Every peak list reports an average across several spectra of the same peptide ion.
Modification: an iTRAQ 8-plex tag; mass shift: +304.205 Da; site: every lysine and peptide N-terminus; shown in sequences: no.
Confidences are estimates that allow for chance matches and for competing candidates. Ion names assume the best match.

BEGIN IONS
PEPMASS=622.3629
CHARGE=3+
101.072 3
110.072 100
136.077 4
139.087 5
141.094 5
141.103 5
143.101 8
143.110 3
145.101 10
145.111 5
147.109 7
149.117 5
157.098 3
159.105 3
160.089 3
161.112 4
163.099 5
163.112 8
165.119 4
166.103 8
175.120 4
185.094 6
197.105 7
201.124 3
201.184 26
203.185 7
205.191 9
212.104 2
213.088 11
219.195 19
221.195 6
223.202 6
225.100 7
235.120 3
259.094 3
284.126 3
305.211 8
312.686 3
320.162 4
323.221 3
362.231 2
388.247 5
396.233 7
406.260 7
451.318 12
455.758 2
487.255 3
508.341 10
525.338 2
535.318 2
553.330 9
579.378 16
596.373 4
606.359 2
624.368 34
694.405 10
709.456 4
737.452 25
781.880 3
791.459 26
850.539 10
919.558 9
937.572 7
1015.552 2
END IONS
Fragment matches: 110.072: H immonium, 624.368: b3, 791.459: y5, 737.452: b4, 579.378: y3, 451.318: y1, 213.088: internal PD, 694.405: y4, 508.341: y2, 850.539: b5, 919.558: b6-H2O, 553.330: b2, 305.211: intact tag, 937.572: b6, 406.260: b1, 396.233: y5^2, 225.100: internal SH, 197.105: internal SH-CO, 185.094: internal PD-CO, 596.373: a3, 709.456: a4, 284.126: internal PDA, 235.120: internal HP, 201.124: internal IS, 535.318: b2-H2O, 525.338: a2, 1015.552: y7, 455.758: y6-H2O^2, 606.359: b3-H2O
Assignment: TFAIISHPDAGK
Match confidence: 0.99
Next best: n/a
Elemental formula: C71[13C]14H137N21[15N]2O23
Intensity explained: 63%
Organism: Escherichia coli
Order not fixed by the main ion series: none

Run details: Derived from Escherichia coli. Note that fragmentation was by HCD.